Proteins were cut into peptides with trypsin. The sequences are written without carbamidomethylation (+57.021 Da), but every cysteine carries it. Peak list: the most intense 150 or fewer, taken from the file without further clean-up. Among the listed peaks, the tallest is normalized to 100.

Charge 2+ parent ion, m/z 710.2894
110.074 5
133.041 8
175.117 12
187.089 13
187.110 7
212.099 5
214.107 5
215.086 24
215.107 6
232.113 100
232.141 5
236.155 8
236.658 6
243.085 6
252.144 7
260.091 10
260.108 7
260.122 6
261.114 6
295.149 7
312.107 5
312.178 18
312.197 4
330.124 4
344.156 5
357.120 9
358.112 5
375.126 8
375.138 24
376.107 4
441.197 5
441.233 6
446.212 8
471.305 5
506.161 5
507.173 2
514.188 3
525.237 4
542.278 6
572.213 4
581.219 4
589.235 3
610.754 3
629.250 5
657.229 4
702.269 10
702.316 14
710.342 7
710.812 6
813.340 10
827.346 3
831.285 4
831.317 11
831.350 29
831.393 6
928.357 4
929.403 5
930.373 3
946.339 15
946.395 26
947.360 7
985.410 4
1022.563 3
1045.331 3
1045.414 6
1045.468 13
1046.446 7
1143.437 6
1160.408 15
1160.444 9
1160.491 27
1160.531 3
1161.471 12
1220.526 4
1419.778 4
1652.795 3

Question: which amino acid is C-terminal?
It is arginine (R).

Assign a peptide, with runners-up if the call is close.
{"CVDVDECTEHR": "99%"}

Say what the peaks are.
- imm. H, 110.074
- a1, 133.041
- y1, 175.117
- VD-CO internal, 187.110
- VD internal, 215.107
- a2, 232.113
- b2, 260.108
- y2-NH3, 295.149
- y2, 312.178
- b3-H2O, 357.120
- b3, 375.138
- y3, 441.233
- DECT internal, 506.161
- DECT internal 13C, 507.173
- y4-NH3, 525.237
- y4, 542.278
- y9-NH3(2+), 572.213
- b5, 589.235
- y5, 702.316
- y6-H2O, 813.340
- y6, 831.350
- y7-H2O, 928.357
- y7, 946.395
- y8, 1045.414
- y9-NH3, 1143.437
- y9, 1160.444

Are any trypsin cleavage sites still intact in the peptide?
There are none.

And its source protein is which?
Nidogen 2 L homeolog isoform X1 (nid2.L, A0A8J0TF48), residues 974 to 984 (not unique: other genes encoding it, 1).

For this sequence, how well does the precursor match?
m/z calculated: 710.2850. Resulting error: +6.2 ppm.